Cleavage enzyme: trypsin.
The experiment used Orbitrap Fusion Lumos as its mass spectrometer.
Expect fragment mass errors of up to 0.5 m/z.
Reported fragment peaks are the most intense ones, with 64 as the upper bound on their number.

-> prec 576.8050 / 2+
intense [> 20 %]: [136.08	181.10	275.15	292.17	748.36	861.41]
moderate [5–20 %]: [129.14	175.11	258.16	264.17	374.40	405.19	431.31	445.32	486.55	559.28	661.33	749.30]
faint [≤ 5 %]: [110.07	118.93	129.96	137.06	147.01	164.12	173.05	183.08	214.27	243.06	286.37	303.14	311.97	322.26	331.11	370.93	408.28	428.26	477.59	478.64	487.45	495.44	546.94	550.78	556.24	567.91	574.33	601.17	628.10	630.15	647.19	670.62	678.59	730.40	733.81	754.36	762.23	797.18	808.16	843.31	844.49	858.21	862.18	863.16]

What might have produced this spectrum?
YQLSSEAAKR (confidence 99%)

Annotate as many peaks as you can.
175.11: y1
264.17: a2
275.15: b2-NH3
292.17: b2
303.14: y2
405.19: b3
428.26: y4-NH3
431.31: y8++
445.32: y4
486.55: y9-H2O++
495.44: y9++
567.91: precursor-H2O++
574.33: y5
661.33: y6
730.40: y7-H2O
748.36: y7
749.30: y7 M+1
861.41: y8

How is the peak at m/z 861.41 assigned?
Peak m/z 861.41 -> y8: the last 8 residues (LSSEAAKR), charge 1+.

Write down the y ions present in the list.
y1, y2, y4, y5, y6, y7, y8 and y9.

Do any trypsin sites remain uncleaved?
The number of missed sites is 1: after K9.

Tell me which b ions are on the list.
b2 and b3.